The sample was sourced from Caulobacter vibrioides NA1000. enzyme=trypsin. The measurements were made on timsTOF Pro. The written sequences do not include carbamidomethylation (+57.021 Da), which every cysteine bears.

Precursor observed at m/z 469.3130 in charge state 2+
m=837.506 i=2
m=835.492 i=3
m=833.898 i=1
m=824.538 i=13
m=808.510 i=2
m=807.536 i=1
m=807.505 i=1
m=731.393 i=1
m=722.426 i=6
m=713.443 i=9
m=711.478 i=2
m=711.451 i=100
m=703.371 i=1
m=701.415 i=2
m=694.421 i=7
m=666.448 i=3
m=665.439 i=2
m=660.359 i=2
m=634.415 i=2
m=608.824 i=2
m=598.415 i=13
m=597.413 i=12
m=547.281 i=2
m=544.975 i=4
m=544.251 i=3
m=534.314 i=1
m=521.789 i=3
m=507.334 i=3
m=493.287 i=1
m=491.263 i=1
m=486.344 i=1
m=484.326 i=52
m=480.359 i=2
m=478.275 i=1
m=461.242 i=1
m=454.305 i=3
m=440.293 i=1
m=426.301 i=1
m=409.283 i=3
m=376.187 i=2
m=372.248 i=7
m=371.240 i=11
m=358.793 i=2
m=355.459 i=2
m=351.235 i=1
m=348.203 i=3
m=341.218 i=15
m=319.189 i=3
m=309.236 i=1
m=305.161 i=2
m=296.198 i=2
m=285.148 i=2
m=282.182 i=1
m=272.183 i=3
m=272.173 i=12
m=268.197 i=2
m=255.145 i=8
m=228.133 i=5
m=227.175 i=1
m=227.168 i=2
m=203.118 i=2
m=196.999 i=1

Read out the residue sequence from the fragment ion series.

The precursor appears at m/z 469.3130 with charge 2+; its neutral mass is 936.611 Da.

y series, C-terminal residue first, counted from water plus a proton (19.018):
y2 272.173: +253.155 = a gap, perhaps P + R
y3 371.240: +99.067 = V
y4 484.326: +113.086 = L/I
y5 597.413: +113.087 = L/I
y6 711.451: +114.038 = N
y7 824.538: +113.087 = L/I
From the last y ion to the whole peptide (MH+): 113.08 = L/I

Here is the b series, read from the N-terminus and starting from a proton (1.007):
b2 227.175: +226.168 = a mass that would fit L/I + L/I
b3 341.218: +114.043 = N
b4 454.305: +113.087 = L/I
b6 666.448: +212.143 = a gap, perhaps L/I + V
What remains between the final b ion and the whole peptide (MH+, less water)? 253.16 = a gap, perhaps P + R

That gives LLNLLV<gap 253.155>; these steps do not settle the rest. L is written for L/I.

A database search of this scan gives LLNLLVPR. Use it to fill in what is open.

253.155: PR, 253.154 by calculation
The whole peptide comes to 936.612 Da, against 936.611 measured.

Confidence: confident, 99%
Peak identities: {"227.18": "b2", "228.13": "int(LN)", "255.15": "y2-NH3", "272.17": "y2", "341.22": "b3", "371.24": "y3", "454.31": "b4", "484.33": "y4", "597.41": "y5", "666.45": "b6", "694.42": "y6-NH3", "711.45": "y6", "807.51": "y7-NH3", "824.54": "y7"}